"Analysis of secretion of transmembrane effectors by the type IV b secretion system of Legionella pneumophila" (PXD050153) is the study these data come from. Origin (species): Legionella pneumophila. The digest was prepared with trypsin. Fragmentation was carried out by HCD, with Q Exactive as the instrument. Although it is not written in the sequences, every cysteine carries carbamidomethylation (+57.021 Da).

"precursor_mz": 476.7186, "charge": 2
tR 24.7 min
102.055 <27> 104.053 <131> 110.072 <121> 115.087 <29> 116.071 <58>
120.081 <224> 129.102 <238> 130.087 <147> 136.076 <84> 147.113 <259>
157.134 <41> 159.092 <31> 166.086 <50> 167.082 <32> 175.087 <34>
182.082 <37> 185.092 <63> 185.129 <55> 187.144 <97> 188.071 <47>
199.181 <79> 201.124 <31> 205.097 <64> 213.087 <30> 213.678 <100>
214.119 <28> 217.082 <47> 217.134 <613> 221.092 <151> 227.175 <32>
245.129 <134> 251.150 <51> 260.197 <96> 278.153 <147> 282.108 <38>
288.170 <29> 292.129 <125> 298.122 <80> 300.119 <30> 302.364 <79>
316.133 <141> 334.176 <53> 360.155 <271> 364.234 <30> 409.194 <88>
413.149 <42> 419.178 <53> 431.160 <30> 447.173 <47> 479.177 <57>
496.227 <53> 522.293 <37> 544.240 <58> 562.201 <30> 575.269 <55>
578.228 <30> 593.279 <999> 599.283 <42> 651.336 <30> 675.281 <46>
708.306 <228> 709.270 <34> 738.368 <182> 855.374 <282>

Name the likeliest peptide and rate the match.
* PFDPSMMK (0.99)

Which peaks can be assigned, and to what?
* 104.053 = Imm-M
* 120.081 = Imm-F
* 129.102 = y(1)-H2O
* 130.087 = y(1)-NH3
* 147.113 = y(1)
* 167.082 = int PS-H2O
* 185.092 = int PS
* 213.087 = int DP
* 217.134 = a(2)
* 245.129 = b(2)
* 278.153 = y(2)
* 282.108 = int DPS-H2O
* 298.122 = int PSM-H2O
* 300.119 = int DPS
* 316.133 = int PSM
* 360.155 = b(3)
* 409.194 = y(3)
* 431.160 = int DPSM
* 447.173 = int PSMM
* 496.227 = y(4)
* 544.240 = b(5)
* 575.269 = y(5)-H2O
* 593.279 = y(5)
* 675.281 = b(6)
* 708.306 = y(6)
* 855.374 = y(7)

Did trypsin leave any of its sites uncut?
Missed cleavages: none.

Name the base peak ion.
The signal at m/z 593.279 is annotated y(5): the last 5 residues (PSMMK), charge 1+.

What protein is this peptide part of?
DUF945 domain-containing protein (JBK99_07375, A0A4V4P5E0), residues 485 to 492 (not unique: other genes encoding it, 5).

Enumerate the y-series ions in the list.
y1, y2, y3, y4, y5, y6 and y7.